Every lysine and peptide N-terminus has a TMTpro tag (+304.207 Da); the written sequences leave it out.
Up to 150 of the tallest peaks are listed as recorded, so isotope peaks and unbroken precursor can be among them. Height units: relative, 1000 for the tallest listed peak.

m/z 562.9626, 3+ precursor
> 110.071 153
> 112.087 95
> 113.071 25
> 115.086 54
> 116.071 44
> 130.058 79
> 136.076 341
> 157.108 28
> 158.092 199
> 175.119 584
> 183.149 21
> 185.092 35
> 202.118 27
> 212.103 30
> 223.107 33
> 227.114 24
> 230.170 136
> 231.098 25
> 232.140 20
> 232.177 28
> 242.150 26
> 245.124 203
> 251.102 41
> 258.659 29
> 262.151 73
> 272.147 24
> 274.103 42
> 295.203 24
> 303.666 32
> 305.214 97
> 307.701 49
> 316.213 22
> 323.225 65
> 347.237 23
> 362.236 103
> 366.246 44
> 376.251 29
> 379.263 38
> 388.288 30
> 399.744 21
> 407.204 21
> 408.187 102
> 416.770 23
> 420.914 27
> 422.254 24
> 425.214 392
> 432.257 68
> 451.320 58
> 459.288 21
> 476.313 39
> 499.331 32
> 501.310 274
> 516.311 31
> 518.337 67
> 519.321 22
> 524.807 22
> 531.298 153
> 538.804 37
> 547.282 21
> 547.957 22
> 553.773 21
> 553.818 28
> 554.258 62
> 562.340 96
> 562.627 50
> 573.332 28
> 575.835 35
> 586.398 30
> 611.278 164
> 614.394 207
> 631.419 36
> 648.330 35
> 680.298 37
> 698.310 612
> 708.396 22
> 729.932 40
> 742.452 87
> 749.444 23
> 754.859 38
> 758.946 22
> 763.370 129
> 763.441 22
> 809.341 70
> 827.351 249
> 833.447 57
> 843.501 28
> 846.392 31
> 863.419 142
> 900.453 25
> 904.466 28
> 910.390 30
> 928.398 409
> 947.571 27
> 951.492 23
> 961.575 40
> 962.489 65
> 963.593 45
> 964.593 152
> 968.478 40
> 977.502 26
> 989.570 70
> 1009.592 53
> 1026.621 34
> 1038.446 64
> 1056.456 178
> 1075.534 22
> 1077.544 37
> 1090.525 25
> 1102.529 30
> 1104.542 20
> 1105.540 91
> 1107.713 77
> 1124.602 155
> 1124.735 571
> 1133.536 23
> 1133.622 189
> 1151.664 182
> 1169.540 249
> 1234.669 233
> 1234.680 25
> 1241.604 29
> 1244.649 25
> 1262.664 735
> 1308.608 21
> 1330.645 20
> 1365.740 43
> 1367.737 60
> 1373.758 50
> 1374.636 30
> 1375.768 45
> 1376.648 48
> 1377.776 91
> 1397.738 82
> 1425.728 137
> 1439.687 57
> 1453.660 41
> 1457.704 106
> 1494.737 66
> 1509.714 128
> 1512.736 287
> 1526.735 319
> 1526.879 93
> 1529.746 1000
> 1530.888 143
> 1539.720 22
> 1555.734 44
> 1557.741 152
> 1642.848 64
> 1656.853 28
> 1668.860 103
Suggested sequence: GRLQTESGEYSR, 99%
PTMs: only the fixed ones
Molecular formula: C64[13C]7H116N20[15N]2O25
Monoisotopic mass: 1685.8658 Da
Error: +0.1 ppm
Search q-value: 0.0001
Taxon: Mus musculus
Marked peaks:
* 1262.664 = b(9)
* 698.310 = y(6)
* 175.119 = y(1)
* 928.398 = y(8)
* 425.214 = y(3)
* 136.076 = Y immonium
* 501.310 = b(2)-NH3
* 1169.540 = y(10)
* 827.351 = y(7)
* 1234.669 = a(9)
* 614.394 = b(3)-NH3
* 245.124 = y(2)-NH3
* 158.092 = y(1)-NH3
* 1133.622 = b(8)
* 1056.456 = y(9)
* 611.278 = y(5)
* 1425.728 = b(10)
* 362.236 = b(1)
* 408.187 = y(3)-NH3
* 305.214 = intact tag
* 112.087 = R-NH3 immonium
* 742.452 = b(4)-NH3
* 1397.738 = a(10)
* 262.151 = y(2)
* 989.570 = b(6)
* 809.341 = y(7)-H2O
* 518.337 = b(2)
* 1494.737 = b(11)-H2O
* 1038.446 = y(9)-H2O
* 554.258 = y(4)
* 307.701 = b(3)-NH3(2+)
* 274.103 = int. ESG
* 251.102 = int. YS
* 961.575 = a(6)
* 680.298 = y(6)-H2O
* 538.804 = b(7)(2+)
* 631.419 = b(3)
* 223.107 = int. YS-CO
* 910.390 = y(8)-H2O
* 157.108 = y(1)-H2O
* 843.501 = b(5)-NH3
* 242.150 = int. LQ
* 231.098 = int. TE
* 1244.649 = b(9)-H2O
* 422.254 = b(5)-NH3(2+)
* 316.213 = b(3)(2+)
* 1308.608 = y(11)-NH3
* 407.204 = y(3)-H2O

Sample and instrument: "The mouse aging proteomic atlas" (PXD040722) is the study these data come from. Sample from Mus musculus. Recorded for this sample: strain: C57BL/6J; genotype: wild type; mixed in run: ages 6, 15, 24 and 30 months. Proteolysis was carried out with trypsin. Recorded on Orbitrap Fusion Lumos.